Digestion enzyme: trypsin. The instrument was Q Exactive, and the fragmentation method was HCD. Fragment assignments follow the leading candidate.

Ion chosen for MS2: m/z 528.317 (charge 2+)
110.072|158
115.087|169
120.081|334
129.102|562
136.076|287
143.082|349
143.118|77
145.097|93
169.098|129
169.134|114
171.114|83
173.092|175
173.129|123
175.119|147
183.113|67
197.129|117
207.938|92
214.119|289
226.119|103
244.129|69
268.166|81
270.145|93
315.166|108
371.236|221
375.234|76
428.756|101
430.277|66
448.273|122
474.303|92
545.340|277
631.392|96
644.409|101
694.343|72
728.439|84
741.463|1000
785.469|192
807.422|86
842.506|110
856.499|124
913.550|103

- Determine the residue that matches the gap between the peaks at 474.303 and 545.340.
  The gap amounts to 71.037; the matching residue is alanine (A) at residue mass 71.037.

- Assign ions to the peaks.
  175.119 (y1 +R), 375.234 (y3 +IS), 474.303 (y4 +V), 545.340 (y5 +A), 644.409 (y6 +V), 741.463 (y7 +P), 371.236 (y7^2+), 842.506 (y8 +T), 913.550 (y9 +A), 143.082 (b2 +AA), 214.119 (b3 +A), 315.166 (b4 +T), 448.273 (y9-H2O^2+), 115.087 (a2), 143.118 (int. VA-CO), 145.097 (int. AT-CO), 169.134 (int. PV-CO), 171.114 (int. VA), 173.092 (int. AT), 197.129 (int. PV), 226.119 (int. AAT-H2O), 244.129 (int. AAT), 268.166 (int. PVA), 270.145 (int. ATP)

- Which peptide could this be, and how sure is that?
  AAATPVAVISR
Conf.: secure

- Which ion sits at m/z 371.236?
  The annotation at m/z 371.236 is y7^2+, which stands for the last 7 residues (PVAVISR), charge 2+.

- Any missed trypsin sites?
  None were missed.

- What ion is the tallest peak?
  The m/z 741.463 peak is y7, meaning the last 7 residues (PVAVISR), charge 1+.

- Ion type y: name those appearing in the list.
  y1, y3, y4, y5, y6, y7, y8 and y9.